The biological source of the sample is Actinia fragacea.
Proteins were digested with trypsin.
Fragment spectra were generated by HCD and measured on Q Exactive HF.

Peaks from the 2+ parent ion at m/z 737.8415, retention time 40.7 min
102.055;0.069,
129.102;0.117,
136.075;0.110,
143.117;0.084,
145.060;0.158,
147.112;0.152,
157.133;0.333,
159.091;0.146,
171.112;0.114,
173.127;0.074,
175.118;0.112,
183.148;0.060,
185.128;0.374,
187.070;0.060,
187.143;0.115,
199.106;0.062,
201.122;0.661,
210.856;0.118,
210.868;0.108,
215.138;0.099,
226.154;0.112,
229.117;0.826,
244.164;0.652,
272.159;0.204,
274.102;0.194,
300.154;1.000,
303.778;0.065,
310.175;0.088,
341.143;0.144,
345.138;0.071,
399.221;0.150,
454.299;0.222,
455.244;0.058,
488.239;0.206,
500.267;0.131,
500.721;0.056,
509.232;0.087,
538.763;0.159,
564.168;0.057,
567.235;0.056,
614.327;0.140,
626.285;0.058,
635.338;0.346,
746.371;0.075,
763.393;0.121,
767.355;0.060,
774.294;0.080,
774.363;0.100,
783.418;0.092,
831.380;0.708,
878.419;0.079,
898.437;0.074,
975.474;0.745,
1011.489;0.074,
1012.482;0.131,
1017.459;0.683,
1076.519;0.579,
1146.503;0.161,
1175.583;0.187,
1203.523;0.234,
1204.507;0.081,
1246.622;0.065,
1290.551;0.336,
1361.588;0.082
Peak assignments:
- 147.112: y1 +K
- 244.164: y2 +P
- 454.299: y4 +PL
- 614.327: y5 +C(cam)
- 774.363: y6 +C(cam)
- 831.380: y7 +G
- 1017.459: y8 +W
- 509.232: y8^2+
- 1146.503: y9 +E
- 1203.523: y10 +G
- 1290.551: y11 +S
- 1361.588: y12 +A
- 185.128: b2 +LA
- 272.159: b3 +S
- 129.102: y1-H2O
- 226.154: y2-H2O
- 500.721: y8-NH3^2+
- 626.285: b6-H2O
- 157.133: a2
- 274.102: internal-SGE
- 345.138: internal-ASGE
- 564.168: internal-WGC(cam)C(cam)
- 102.055: immonium E
- 159.091: immonium W
Top candidate: LASGEWGC(cam)C(cam)PLPK, 99%
Chemical formula: C64H99N17O19S2 | Theoretical neutral mass: 1473.6745 Da | Matched intensity: 41% | Cleavages seen: 11 of 12 | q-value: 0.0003 | From protein: Progranulin-like (LOC116298313, A0A6P8IC93)